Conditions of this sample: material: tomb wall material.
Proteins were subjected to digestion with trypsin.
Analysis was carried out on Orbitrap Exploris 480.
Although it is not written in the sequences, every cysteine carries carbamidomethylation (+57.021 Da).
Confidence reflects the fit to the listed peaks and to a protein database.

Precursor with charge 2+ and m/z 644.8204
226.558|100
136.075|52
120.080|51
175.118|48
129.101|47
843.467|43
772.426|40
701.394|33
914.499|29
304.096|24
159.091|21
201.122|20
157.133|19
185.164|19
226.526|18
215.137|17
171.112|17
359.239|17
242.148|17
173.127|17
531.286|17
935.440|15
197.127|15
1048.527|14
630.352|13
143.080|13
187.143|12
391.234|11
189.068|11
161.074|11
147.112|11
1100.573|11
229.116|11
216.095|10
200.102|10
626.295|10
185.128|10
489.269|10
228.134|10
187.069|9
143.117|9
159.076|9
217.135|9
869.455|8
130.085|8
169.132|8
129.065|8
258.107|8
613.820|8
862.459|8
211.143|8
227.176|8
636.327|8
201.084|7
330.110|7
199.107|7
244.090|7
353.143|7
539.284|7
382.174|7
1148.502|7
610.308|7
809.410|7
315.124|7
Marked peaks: y1+ +R (175.118) | y3+ +AL (359.239) | y5+ +GD (531.286) | y6+ +V (630.352) | y7+ +A (701.394) | y8+ +A (772.426) | y9+ +A (843.467) | y10+ +A (914.499) | y12+ +DA (1100.573) | b2+ +GM (189.068) | b3+ +D (304.096) | a2+ (161.074) | int(AVG) (228.134) | int(AAV) (242.148) | int(GDA) (244.090) | int(DAA) (258.107)
Best candidate: GMDAAAAAVGDALR
Estimated probability: 0.99
Chemical formula: C52H89N17O19S | Theoretical neutral mass: 1287.6241 Da | Precursor error: +1.6 ppm | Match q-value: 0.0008